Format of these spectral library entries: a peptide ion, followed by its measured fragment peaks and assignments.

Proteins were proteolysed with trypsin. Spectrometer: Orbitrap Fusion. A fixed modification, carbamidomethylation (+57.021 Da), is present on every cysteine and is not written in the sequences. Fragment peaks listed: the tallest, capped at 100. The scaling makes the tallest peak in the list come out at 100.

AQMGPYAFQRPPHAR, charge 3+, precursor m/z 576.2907
120.08 = 2% imm. F
120.65 = 2%
122.07 = 2%
128.02 = 2%
128.96 = 2%
129.10 = 5%
136.08 = 11% imm. Y
147.99 = 3%
148.01 = 2%
148.02 = 3%
148.03 = 2%
148.04 = 3%
148.05 = 3%
148.05 = 4%
148.06 = 5%
148.07 = 8%
148.08 = 15%
148.11 = 17%
148.12 = 9%
148.13 = 6%
148.14 = 4%
148.15 = 4%
148.15 = 4%
148.16 = 3%
148.17 = 3%
148.18 = 2%
148.19 = 2%
148.22 = 2%
153.78 = 2%
155.08 = 4% internal GP
159.11 = 3%
164.20 = 2%
166.05 = 7%
167.09 = 7%
172.11 = 2% a2
173.55 = 7%
175.12 = 16% y1
178.06 = 11%
183.08 = 20% b2-NH3
190.87 = 2%
195.09 = 36%
195.30 = 2%
200.10 = 40% b2
201.12 = 4%
210.18 = 2%
218.66 = 2%
231.06 = 2%
233.13 = 5%
237.12 = 4%
241.08 = 2%
246.16 = 25% y2
264.19 = 2%
271.58 = 2%
286.12 = 3% internal MGP
290.15 = 2%
318.14 = 2% internal GPY
324.14 = 2%
325.69 = 2%
332.47 = 2%
342.16 = 7%
343.16 = 8%
355.07 = 11%
389.18 = 3% internal GPYA
413.19 = 3%
473.89 = 4%
474.23 = 11%
474.26 = 2%
483.27 = 11%
504.78 = 8% y8^2
524.30 = 3%
540.30 = 8% y9^2
546.61 = 5%
558.76 = 13%
560.22 = 3%
614.31 = 3%
615.30 = 3%
621.83 = 4% y10^2
651.33 = 3%
661.84 = 3% y11-NH3^2
664.40 = 3%
670.35 = 21% y11^2
690.35 = 6% y12-NH3^2
698.86 = 61% y12^2
716.40 = 3% y6-NH3
737.36 = 3%
738.36 = 7%
755.87 = 7% y13-NH3^2
763.39 = 3% internal PYAFQR
764.38 = 100% y13^2
809.39 = 10%
810.40 = 16%
819.90 = 16% y14-NH3^2
923.47 = 4%
951.45 = 3%
956.46 = 12%
957.47 = 33%
991.52 = 7% y8-NH3
1062.56 = 4% y9-NH3
1247.58 = 2%
1687.76 = 2%
Assignment confidence: 99%

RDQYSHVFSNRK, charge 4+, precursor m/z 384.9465
120.08 = 25% imm. F
120.08 = 4%
128.37 = 4%
128.94 = 3%
129.10 = 5% y1-H2O
130.09 = 5% y1-NH3
136.08 = 48% imm. Y
136.29 = 3%
136.33 = 3%
136.38 = 3%
136.68 = 3%
142.93 = 3%
147.06 = 3%
147.11 = 3% y1
148.85 = 3%
149.04 = 16%
157.11 = 4%
158.09 = 7%
167.06 = 17%
167.09 = 5%
171.10 = 4%
171.11 = 5%
175.12 = 21%
185.10 = 5%
195.09 = 3%
196.00 = 4%
197.10 = 4%
198.94 = 4%
199.11 = 4%
204.64 = 4%
207.09 = 4%
207.11 = 4%
207.69 = 3%
208.07 = 4%
209.14 = 18%
213.09 = 15%
221.08 = 29%
225.04 = 100%
225.10 = 31%
227.02 = 9%
237.13 = 10%
239.09 = 54%
240.63 = 42%
247.11 = 4%
249.15 = 8%
250.62 = 13%
251.15 = 4%
254.12 = 4% b2-H2O
255.11 = 6% b2-NH3
259.62 = 4%
268.18 = 15%
271.18 = 7%
272.14 = 48% b2
288.20 = 8%
289.16 = 26%
295.10 = 22%
299.06 = 24%
313.11 = 11%
324.17 = 5% internal SHV
329.70 = 6%
359.24 = 15%
367.07 = 5%
369.19 = 13%
372.20 = 12% a3
376.19 = 9%
380.18 = 6%
383.17 = 5% b3-NH3
400.19 = 34% b3
400.22 = 6%
417.26 = 7% y3
460.29 = 44%
480.25 = 22%
487.26 = 9% y4-NH3
497.28 = 28%
504.29 = 26% y4
510.31 = 5%
523.26 = 28%
535.26 = 10% a4
546.23 = 5% b4-NH3
553.31 = 5%
561.34 = 22%
563.26 = 9% b4
571.32 = 6%
605.27 = 7%
615.25 = 6%
616.31 = 4%
622.33 = 13%
632.28 = 13% b5-H2O
633.27 = 5%
640.38 = 5%
650.29 = 13% b5
651.36 = 37% y5
658.39 = 24%
686.28 = 4%
733.40 = 5% y6-NH3
750.43 = 26% y6
923.15 = 4%
1483.94 = 5%
Assignment confidence: 99%

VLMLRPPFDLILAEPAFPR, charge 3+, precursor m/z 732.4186
120.08 = 2% imm. F
157.13 = 4% internal LA-CO
169.10 = 4% internal PA
175.12 = 2% y1
185.13 = 9% internal LA
185.16 = 26% a2
195.11 = 1% internal PP
199.18 = 4% internal LI-CO
201.09 = 2% internal AE
201.12 = 1% internal DL-CO
212.14 = 3%
213.16 = 21% b2
217.14 = 1%
227.18 = 2% internal LI
229.12 = 2% internal DL
243.11 = 2%
252.13 = 1%
255.14 = 11% y2-NH3
272.17 = 13% y2
294.17 = 12% y5^2
299.18 = 2%
314.17 = 3% internal LAE
316.17 = 2% internal PAF
344.20 = 4% b3
369.18 = 1% internal AEPA
399.20 = 2%
401.23 = 3% y3-H2O
402.21 = 4% y3-NH3
419.24 = 5% y3
429.22 = 1%
457.21 = 5% internal PPFD
485.76 = 3%
490.28 = 6% y4
526.32 = 1%
528.31 = 1%
528.81 = 1%
535.30 = 7% b9^2
542.30 = 5%
570.30 = 7% y5-NH3
577.84 = 4%
585.39 = 1% a5
587.33 = 100% y5
591.84 = 16% b10^2
598.85 = 2%
613.31 = 2%
613.39 = 10% b5
629.33 = 1%
634.38 = 2%
648.38 = 5% b11^2
655.38 = 2%
683.38 = 2% internal PPFDLI
698.36 = 6% y6-H2O
704.92 = 2% b12^2
716.37 = 28% y6
726.39 = 7%
740.44 = 1% b13^2
740.94 = 3%
769.40 = 2% y7-H2O
787.41 = 65% y7
791.94 = 2% y14^2
792.44 = 3% y14^2 iso1
804.96 = 1% b14^2
839.47 = 3%
857.43 = 18%
869.99 = 3% y15^2
900.49 = 54% y8
926.53 = 6% y16^2
942.53 = 2%
952.56 = 2%
954.56 = 1% b8
970.52 = 14%
992.05 = 21% y17^2
1013.58 = 9% y9
1048.59 = 3% y18^2
1048.98 = 1%
1055.60 = 2%
1069.59 = 60% b9
1083.60 = 8%
1126.66 = 4% y10
1154.68 = 1% a10
1182.67 = 50% b10
1196.69 = 3%
1267.75 = 8% a11
1295.75 = 19% b11
1380.84 = 2% a12
1396.77 = 1%
1408.84 = 1% b12
1582.86 = 1% y14
Assignment confidence: 99%

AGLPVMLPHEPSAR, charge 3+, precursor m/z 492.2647
120.08 = 21%
129.07 = 4% b2
129.10 = 11%
130.06 = 3%
130.09 = 4%
133.04 = 21%
143.12 = 4%
147.11 = 5%
158.09 = 4% y1-NH3
162.09 = 3%
169.13 = 39%
175.06 = 3%
175.12 = 17% y1
183.11 = 7%
183.15 = 7%
197.12 = 3%
197.13 = 50%
197.28 = 3%
199.18 = 4%
201.12 = 11%
202.03 = 3%
203.12 = 8%
216.10 = 3%
217.08 = 3%
217.14 = 9%
221.94 = 3%
221.96 = 7%
222.90 = 3%
226.15 = 3%
231.12 = 10%
233.16 = 11%
235.12 = 17%
242.15 = 4% b3
244.17 = 6%
245.13 = 3%
247.11 = 3%
259.70 = 3%
272.13 = 3%
289.16 = 16%
295.95 = 3%
301.45 = 3%
307.67 = 9%
315.17 = 4%
324.19 = 5%
326.17 = 4%
327.41 = 3%
328.17 = 34% internal PVM
329.89 = 3%
333.19 = 5% y3
338.19 = 8%
348.67 = 14% y6^2
362.50 = 3%
364.16 = 9% internal PHE
371.14 = 7%
377.18 = 4%
379.90 = 9%
391.19 = 4%
397.20 = 49% y7^2
398.89 = 4%
399.19 = 4%
402.71 = 5%
404.19 = 8%
409.25 = 3%
412.22 = 6%
413.21 = 5% y4-NH3
413.26 = 5%
430.24 = 58% y4
441.25 = 6% internal LPVM
448.21 = 35%
453.74 = 7% y8^2
455.90 = 4%
469.83 = 3%
474.87 = 7%
478.23 = 4%
486.01 = 4%
517.27 = 7%
519.25 = 38%
538.30 = 5% internal PVMLP
559.28 = 18% y5
590.40 = 3%
593.71 = 3%
608.28 = 3%
614.33 = 46%
617.32 = 5% y11^2
628.40 = 6%
632.33 = 11%
696.34 = 13% y6
717.41 = 3%
723.41 = 13%
724.40 = 4%
732.86 = 3%
743.43 = 6%
747.36 = 15%
757.35 = 5%
775.45 = 3%
793.39 = 100% y7
842.50 = 14%
870.48 = 5%
906.48 = 13% y8
1037.52 = 14% y9
Assignment confidence: 99%